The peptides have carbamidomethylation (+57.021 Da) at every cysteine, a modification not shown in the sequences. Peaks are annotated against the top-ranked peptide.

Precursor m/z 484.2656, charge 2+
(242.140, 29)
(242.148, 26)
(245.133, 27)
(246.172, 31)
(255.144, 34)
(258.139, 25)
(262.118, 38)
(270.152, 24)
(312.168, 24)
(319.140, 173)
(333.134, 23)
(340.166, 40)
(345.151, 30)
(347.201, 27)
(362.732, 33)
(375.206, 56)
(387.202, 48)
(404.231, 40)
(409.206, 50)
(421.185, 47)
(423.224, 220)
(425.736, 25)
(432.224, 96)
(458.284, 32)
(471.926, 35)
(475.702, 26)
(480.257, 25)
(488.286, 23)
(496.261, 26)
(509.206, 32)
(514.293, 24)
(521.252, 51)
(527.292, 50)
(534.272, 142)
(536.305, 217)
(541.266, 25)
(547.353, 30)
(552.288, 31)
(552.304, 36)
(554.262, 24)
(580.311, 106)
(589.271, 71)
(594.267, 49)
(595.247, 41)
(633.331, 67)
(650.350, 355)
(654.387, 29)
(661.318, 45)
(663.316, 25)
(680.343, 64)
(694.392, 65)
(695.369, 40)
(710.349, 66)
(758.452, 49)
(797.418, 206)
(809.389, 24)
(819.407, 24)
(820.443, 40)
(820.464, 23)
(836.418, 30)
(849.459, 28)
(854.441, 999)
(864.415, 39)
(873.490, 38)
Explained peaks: 262.12 internal-FN, 319.14 internal-GFN, 404.23 a4, 423.22 y3, 432.22 b4, 527.29 b5-H2O, 536.31 y4, 650.35 y5, 797.42 y6, 854.44 y7
Top candidate: IGFNIFEK (confident, 99%)
Formula: C47H70N10O12
Monoisotopic mass: 966.5175 Da
Precursor mass error: -0.8 ppm
Matched intensity: 53%
Backbone bonds with an ion: 5 of 7
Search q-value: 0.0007
Precursor neutral mass: 966.517 Da

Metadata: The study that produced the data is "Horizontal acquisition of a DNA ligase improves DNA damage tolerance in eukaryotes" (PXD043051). Sample organism: Adineta vaga. Recorded for this sample: material: whole animal soluble protein extract. Proteolysis was carried out with trypsin. Run on timsTOF Pro.